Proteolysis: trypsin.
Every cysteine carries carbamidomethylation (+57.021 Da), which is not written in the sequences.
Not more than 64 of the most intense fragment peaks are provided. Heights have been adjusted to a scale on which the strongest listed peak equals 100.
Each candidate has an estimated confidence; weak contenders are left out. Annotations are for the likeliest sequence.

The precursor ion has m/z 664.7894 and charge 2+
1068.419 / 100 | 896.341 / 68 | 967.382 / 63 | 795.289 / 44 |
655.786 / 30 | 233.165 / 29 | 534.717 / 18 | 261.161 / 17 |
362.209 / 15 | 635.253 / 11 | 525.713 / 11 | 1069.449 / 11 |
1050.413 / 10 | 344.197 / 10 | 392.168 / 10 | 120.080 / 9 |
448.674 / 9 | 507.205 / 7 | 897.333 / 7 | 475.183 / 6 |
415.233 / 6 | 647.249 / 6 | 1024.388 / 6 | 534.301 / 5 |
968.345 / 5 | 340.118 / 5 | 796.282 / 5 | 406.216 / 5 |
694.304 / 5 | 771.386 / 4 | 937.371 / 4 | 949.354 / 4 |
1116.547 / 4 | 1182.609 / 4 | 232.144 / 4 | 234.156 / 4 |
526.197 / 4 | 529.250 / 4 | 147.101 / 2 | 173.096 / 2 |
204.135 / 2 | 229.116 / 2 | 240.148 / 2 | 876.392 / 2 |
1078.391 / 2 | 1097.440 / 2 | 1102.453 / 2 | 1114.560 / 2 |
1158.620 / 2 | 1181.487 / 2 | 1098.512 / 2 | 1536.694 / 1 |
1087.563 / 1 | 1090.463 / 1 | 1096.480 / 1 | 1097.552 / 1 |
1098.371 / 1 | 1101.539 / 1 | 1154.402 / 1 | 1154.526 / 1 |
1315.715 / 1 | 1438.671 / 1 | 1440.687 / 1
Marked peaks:
| m/z | ion |
|---|---|
| 232.144 | y2 +GR |
| 392.168 | y3 +C |
| 507.205 | y4 +D |
| 635.253 | y5 +Q |
| 795.289 | y6 +C |
| 896.341 | y7 +T |
| 448.674 | y7^2+ |
| 967.382 | y8 +A |
| 1068.419 | y9 +T |
| 534.717 | y9^2+ |
| 1181.487 | y10 +L |
| 261.161 | b2 +FL |
| 362.209 | b3 +T |
| 534.301 | b5 +AT |
| 1097.440 | b9 |
| 949.354 | y8-H2O |
| 475.183 | y8-H2O^2+ |
| 1050.413 | y9-H2O |
| 525.713 | y9-H2O^2+ |
| 526.197 | y9-NH3^2+ |
| 344.197 | b3-H2O |
| 415.233 | b4-H2O |
| 233.165 | a2 |
| 1069.449 | a9 |
| 655.786 | parent-H2O^2+ |
| 120.080 | immonium F |
Peptide matches:
* FLTATCQDCGR | 0.99
Modifications: only the fixed ones
Precursor error: -0.5 ppm
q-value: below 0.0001